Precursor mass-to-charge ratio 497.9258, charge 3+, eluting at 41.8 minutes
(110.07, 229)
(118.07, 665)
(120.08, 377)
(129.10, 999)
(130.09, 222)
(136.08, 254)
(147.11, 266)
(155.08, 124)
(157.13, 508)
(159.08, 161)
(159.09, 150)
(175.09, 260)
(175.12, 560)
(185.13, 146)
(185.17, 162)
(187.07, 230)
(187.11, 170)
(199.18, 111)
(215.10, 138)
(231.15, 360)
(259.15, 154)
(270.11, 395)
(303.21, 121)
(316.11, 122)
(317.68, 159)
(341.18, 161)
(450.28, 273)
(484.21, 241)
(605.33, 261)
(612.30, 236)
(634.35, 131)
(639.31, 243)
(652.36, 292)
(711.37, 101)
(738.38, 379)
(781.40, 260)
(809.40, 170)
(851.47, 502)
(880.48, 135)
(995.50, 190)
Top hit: KPGDVDVEW(+15.99)FKR, probability 90%
Modified residues: oxidation on W9
Share of listed intensity explained: 33%
Bonds covered: 7 of 11
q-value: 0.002
Order taken from the database: K1-V5
Marked peaks:
120.08 → immonium F
159.09 → immonium W
175.12 → y1
270.11 → PGD internal
303.21 → y2
450.28 → y3
484.21 → PGDVD internal
612.30 → b6
634.35 → y4-H2O
652.36 → y4
711.37 → b7
781.40 → y5
880.48 → y6
995.50 → y7

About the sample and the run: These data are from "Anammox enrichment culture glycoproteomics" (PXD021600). Species in the dataset: Candidatus Kuenenia stuttgartensis and Candidatus Brocadia sapporoensis. Conditions of this sample: material: enrichment culture biomass. Digestion was done with trypsin. Mass spectrometer: Q Exactive. Fragmentation method: HCD.